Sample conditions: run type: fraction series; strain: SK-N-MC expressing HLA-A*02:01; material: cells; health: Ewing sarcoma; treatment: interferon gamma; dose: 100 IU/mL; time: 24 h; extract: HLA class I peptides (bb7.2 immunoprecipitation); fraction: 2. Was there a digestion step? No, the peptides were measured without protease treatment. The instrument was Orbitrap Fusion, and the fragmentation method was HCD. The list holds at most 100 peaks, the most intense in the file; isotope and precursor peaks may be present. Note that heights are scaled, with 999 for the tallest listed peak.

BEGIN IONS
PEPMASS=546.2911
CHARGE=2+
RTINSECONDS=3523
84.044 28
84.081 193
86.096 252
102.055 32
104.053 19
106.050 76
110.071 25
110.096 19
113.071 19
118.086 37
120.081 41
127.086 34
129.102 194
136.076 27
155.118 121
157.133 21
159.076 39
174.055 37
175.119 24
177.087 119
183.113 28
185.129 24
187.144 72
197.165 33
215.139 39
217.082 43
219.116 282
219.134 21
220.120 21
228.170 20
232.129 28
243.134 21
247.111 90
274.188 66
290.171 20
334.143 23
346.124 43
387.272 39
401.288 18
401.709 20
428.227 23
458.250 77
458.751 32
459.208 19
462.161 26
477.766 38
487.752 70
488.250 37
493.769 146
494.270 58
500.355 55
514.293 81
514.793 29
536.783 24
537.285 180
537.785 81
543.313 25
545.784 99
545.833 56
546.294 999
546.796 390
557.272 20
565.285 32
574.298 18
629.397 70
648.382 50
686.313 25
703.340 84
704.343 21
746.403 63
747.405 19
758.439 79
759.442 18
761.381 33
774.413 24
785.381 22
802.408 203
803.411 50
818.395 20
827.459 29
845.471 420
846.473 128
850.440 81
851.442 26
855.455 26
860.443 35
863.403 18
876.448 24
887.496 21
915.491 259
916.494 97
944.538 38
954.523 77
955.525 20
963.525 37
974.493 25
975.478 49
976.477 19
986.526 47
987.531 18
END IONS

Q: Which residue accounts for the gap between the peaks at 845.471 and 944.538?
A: The distance between the peaks is 99.067, which fits the residue mass of valine (V), 99.068.

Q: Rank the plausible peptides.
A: M(+15.99)VSEELIRV (0.99)

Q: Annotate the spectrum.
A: 546.294 parent++; 845.471 y7; 546.796 parent++ iso1; 219.116 a2; 86.096 immonium L/I; 537.285 parent-H2O++; 846.473 y7 iso1; 247.111 b2; 514.293 parent-CH4SO++; 537.785 parent-H2O++ iso1; 758.439 y6; 629.397 y5; 487.752 b8++; 274.188 y2; 500.355 y4; 346.124 internal-SEE; 387.272 y3; 944.538 y8; 488.250 b8++ iso1; 118.086 y1; 102.055 immonium E; 514.793 parent-CH4SO++ iso1; 827.459 y7-H2O; 84.044 immonium E-H2O; 183.113 b2-CH4SO; 974.493 b8; 334.143 b3; 220.120 a2 iso1; 818.395 b7; 459.208 internal-SEEL; 104.053 immonium M; 759.442 y6 iso1

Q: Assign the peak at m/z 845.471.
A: mz=845.471; ion=y7; description=the last 7 residues (SEELIRV), charge 1+

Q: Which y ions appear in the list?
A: y1, y2, y3, y4, y5, y6, y7 and y8.

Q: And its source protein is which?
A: Serine/threonine-protein kinase mTOR (MTOR, P42345), residues 2011 to 2019.

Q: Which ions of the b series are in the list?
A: b2, b3, b7 and b8.